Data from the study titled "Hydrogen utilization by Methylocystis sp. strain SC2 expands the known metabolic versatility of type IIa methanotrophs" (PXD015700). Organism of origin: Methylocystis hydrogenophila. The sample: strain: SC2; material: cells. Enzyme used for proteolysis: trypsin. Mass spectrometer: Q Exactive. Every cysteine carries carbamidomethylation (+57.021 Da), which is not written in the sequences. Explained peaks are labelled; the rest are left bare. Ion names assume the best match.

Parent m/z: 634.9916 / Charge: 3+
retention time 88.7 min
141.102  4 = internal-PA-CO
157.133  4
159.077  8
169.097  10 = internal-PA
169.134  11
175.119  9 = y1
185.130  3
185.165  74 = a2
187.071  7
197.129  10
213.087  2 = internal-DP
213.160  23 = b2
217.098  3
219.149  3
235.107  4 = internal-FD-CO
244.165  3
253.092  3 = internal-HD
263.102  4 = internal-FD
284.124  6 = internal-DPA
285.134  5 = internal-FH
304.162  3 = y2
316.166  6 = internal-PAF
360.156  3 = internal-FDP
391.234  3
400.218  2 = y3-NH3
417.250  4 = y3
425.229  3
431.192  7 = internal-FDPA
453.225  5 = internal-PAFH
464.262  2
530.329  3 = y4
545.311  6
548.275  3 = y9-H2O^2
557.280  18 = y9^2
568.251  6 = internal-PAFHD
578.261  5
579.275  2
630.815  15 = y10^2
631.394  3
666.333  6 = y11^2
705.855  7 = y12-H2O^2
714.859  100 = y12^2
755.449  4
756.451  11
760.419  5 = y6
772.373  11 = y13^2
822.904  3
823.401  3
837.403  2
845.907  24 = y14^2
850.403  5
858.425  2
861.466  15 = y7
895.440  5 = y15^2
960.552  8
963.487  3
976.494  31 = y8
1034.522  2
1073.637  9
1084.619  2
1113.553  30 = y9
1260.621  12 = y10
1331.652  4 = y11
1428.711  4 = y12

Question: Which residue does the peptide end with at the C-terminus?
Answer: Arginine, R.

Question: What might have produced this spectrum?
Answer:
- LVFDPAFHDTETLLER 99%

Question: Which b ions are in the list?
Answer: b2.